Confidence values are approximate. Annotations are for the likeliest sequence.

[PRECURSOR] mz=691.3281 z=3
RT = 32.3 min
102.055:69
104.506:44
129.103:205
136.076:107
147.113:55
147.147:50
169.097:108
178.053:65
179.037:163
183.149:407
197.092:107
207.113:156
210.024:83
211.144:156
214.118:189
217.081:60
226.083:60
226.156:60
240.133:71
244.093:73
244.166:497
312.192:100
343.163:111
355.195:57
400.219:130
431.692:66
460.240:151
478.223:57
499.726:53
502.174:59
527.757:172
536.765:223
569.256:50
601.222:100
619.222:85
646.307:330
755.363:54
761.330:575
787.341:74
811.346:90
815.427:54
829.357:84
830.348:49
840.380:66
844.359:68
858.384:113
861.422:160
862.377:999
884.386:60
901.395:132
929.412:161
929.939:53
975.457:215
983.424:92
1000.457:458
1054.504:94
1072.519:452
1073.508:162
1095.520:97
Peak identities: 862.38: y8; 761.33: y7; 244.17: y2; 1000.46: b9; 1072.52: y10; 183.15: int PL-CO; 646.31: y6; 536.77: y10(2+); 975.46: y9; 129.10: y1-H2O; 214.12: b2; 527.76: y10-H2O(2+); 929.41: b8; 211.14: int PL; 460.24: y4; 400.22: int KEAA; 858.38: b7; 343.16: b3; 169.10: int AP; 197.09: b2-NH3; 312.19: int PLT; 1054.50: y10-H2O; 983.42: b9-NH3; 244.09: int NE; 240.13: int AAP; 102.06: immonium E; 844.36: y8-H2O; 431.69: y8(2+); 840.38: b7-H2O; 226.08: int NE-H2O; 226.16: y2-H2O; 217.08: int TN(deam); 502.17: int NEEE; 355.20: y3-H2O; 147.11: y1; 929.94: y17(2+)
Leading candidate: VNEEEKEAAPLTN(deam)GESEPK - 99%
Modified residues: deamidation on N13; Molecular formula: C86H138N22O37; Calculated mass: 2070.9593 Da; Mass error: +1.5 ppm; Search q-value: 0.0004; Order taken from the database: V1-N2, E4-E7, G14-E15, S16-E17

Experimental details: Proteolysis: trypsin. MS instrument: Q Exactive | fragmentation: HCD.